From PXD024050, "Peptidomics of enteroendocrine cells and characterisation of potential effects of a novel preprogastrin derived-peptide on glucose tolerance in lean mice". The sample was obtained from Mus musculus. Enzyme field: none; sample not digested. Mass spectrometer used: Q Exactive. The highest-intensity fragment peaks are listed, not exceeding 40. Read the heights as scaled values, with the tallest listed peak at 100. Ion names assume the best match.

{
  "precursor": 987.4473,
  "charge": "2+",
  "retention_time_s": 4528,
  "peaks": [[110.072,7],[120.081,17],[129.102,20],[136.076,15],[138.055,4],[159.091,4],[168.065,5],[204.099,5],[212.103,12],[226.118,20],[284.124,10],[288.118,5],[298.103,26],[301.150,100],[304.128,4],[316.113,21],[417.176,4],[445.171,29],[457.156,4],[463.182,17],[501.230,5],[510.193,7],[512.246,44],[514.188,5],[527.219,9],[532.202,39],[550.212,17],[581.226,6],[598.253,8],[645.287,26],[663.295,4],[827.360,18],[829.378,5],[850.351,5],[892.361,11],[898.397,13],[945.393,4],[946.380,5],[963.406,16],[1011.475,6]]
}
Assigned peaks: 301.150 [y3]; 512.246 [y5]; 532.202 [b5-H2O]; 445.171 [b4-H2O]; 645.287 [b6-H2O]; 298.103 [b3-H2O]; 316.113 [b3]; 226.118 [PQ internal]; 827.360 [y9]; 550.212 [b5]; 120.081 [imm F]; 463.182 [b4]; 963.406 [b9]; 898.397 [y10]; 212.103 [NP internal]; 892.361 [b8]; 284.124 [y3-NH3]; 1011.475 [y11]; 204.099 [y2]; 288.118 [a3]; 946.380 [b9-NH3]; 663.295 [b6]; 945.393 [b9-H2O]
Best candidate: (ac)-ADSFSLNDALAGSGNPNPQG - secure, 99%
Mods: acetylation on the N-terminus | Elemental formula: C82H124N24O33 | Monoisotopic mass: 1972.8763 Da | Intensity explained: 80% | Bond coverage: 11 of 19 | Protein: Galectin-3 (Lgals3, P16110) | Protein positions: 2-21 | Species: Mus musculus | Precursor neutral mass: 1972.880 Da | Order taken from the database: A1-S3, N7-D8, G12-N15, P16-N17, Q19-G20